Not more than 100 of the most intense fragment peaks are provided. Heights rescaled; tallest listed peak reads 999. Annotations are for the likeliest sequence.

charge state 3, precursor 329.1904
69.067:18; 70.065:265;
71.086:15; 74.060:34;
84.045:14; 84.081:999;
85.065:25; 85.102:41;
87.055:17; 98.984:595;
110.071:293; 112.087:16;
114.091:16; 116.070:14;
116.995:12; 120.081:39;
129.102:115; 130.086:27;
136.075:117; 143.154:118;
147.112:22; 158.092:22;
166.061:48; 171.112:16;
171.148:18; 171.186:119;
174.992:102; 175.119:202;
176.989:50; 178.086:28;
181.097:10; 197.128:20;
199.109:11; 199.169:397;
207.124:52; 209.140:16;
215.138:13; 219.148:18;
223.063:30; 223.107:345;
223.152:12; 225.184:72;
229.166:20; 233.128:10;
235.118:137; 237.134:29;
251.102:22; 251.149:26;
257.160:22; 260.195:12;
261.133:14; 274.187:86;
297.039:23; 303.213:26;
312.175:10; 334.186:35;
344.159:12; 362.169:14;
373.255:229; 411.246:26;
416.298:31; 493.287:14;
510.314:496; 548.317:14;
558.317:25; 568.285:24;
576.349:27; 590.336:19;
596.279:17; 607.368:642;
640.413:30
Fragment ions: 70.065 -> immonium P; 84.081 -> immonium K-NH3; 110.071 -> immonium H; 112.087 -> immonium R-NH3; 136.075 -> immonium Y; 158.092 -> y1-NH3; 175.119 -> y1; 181.097 -> b3-H2O 2+; 199.109 -> b2-NH3; 257.160 -> y2-NH3; 274.187 -> y2; 334.186 -> int PHV; 362.169 -> b3-NH3; 373.255 -> y3; 493.287 -> y4-NH3; 510.314 -> y4; 590.336 -> y5-NH3; 596.279 -> b5-NH3; 607.368 -> y5
Possible sequences:
- KSYPHVVR (confidence 99%)
Modified residues: none
Formula: C45H72N14O11
Calculated monoisotopic mass: 984.5505 Da
Precursor error: -1.1 ppm
Species: Schistosoma mansoni
Residues whose order the peaks leave open: K1-Y3

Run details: The sample comes from Schistosoma mansoni. Enzyme used for proteolysis: trypsin.